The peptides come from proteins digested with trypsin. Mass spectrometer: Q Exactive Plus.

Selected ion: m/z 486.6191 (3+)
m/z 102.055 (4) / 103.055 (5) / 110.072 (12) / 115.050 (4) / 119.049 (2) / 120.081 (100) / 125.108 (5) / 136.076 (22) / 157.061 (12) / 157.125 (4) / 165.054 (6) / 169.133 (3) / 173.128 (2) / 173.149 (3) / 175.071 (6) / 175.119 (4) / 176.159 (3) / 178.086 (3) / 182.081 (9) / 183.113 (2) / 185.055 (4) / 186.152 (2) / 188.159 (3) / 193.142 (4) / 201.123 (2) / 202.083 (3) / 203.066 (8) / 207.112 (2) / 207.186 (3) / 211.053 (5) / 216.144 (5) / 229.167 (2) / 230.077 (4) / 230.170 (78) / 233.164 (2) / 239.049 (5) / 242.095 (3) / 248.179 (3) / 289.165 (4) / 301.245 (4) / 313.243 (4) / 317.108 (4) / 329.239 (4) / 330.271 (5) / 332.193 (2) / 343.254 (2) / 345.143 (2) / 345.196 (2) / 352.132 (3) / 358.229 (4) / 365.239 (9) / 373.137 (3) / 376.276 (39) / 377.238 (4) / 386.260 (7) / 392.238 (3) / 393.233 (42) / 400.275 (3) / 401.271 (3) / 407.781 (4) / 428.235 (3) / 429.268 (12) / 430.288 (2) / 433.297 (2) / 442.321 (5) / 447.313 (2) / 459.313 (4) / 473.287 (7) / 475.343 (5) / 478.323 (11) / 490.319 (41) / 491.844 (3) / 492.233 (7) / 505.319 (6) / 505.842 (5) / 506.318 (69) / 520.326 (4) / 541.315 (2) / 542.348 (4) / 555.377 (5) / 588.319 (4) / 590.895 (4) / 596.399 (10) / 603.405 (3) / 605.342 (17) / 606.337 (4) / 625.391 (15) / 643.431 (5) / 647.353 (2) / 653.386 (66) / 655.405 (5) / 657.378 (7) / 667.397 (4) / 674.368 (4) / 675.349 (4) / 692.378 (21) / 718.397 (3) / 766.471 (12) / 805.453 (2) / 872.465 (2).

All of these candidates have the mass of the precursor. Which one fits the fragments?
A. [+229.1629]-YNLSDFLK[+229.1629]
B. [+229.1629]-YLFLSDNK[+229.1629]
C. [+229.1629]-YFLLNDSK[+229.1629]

The answer is B. The b and y ions that match come to 2 for A, 8 for B and 6 for C.

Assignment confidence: confident
Peak annotations:
m/z 120.08: imm F
m/z 136.08: imm Y
m/z 173.13: internal-LS-CO
m/z 175.07: internal-SD-CO
m/z 183.11: internal-LS-H2O
m/z 185.06: internal-SD-H2O
m/z 201.12: internal-LS
m/z 202.08: internal-DN-CO
m/z 203.07: internal-SD
m/z 230.08: internal-DN
m/z 230.17: whole tag
m/z 317.11: internal-SDN
m/z 365.24: a1+
m/z 376.28: y1+
m/z 393.23: b1+
m/z 473.29: y2-NH3+
m/z 478.32: a2+
m/z 490.32: y2+
m/z 506.32: b2+
m/z 588.32: y3-NH3+
m/z 605.34: y3+
m/z 625.39: a3+
m/z 653.39: b3+
m/z 674.37: y4-H2O+
m/z 675.35: y4-NH3+
m/z 692.38: y4+
m/z 766.47: b4+